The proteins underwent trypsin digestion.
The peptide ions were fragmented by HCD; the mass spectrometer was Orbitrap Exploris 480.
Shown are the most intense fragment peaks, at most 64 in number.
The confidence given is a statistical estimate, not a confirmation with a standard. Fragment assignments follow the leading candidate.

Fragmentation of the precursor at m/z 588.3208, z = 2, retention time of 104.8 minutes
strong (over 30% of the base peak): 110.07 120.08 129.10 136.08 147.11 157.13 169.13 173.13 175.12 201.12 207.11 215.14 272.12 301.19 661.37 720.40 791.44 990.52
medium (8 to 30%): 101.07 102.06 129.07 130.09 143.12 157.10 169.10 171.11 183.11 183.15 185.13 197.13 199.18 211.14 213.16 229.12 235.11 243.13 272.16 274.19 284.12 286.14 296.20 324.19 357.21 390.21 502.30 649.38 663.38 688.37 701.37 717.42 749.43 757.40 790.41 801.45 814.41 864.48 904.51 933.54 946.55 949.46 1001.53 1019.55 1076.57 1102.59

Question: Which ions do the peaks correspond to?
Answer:
175.12 → y1 +R
274.19 → y2 +V
502.30 → y4 +DL
720.40 → y6 +AF
791.44 → y7 +A
904.51 → y8 +L
1019.55 → y9 +D
1076.57 → y10 +G
157.10 → b2 +VG
272.12 → b3 +D
1001.53 → b10
129.10 → a2
286.14 → internal GDL
120.08 → immonium F

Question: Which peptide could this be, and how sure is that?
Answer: VGDLAAFDLVR [highly likely, 90%]
Another precursor seems to contribute: ALSLEPFLER, charge 2, m/z 587.83; its peaks: b2 185.13, b3 272.16, y5 661.37, y6 790.41, y8 990.52